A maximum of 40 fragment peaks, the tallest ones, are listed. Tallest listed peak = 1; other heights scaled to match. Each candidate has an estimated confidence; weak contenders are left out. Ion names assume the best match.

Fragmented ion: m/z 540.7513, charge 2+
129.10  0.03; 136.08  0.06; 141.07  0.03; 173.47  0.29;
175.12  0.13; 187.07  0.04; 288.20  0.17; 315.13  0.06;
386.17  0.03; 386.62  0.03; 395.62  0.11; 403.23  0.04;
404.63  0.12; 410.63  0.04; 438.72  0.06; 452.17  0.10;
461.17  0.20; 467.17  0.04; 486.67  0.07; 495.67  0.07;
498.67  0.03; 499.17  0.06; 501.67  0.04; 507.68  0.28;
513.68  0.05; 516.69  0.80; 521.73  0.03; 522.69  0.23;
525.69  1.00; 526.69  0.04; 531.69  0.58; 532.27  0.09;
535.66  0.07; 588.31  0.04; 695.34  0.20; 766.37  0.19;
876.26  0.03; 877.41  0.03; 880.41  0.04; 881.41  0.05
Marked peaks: 175.12 y1, 288.20 y2, 403.23 y3, 532.27 y4, 695.34 y5, 766.37 y6, 187.07 b2, 315.13 b3, 386.17 b4, 877.41 y7-NH3, 438.72 y7-H2O^2+, 136.08 Y immonium
Best hit: ADQAYEDIR
Posterior probability: 0.99
Theoretical neutral mass: 1079.4884 Da; Precursor error: -0.3 ppm; Bond coverage: 7 of 8; Order not shown by the fragments: A1-D2

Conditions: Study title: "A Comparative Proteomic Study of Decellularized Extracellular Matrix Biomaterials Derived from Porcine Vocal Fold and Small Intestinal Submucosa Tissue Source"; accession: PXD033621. Species sampled: Sus scrofa. Sample conditions: material: vocal fold; treatment: decellularized. Protease: trypsin. Acquisition instrument: Orbitrap Fusion.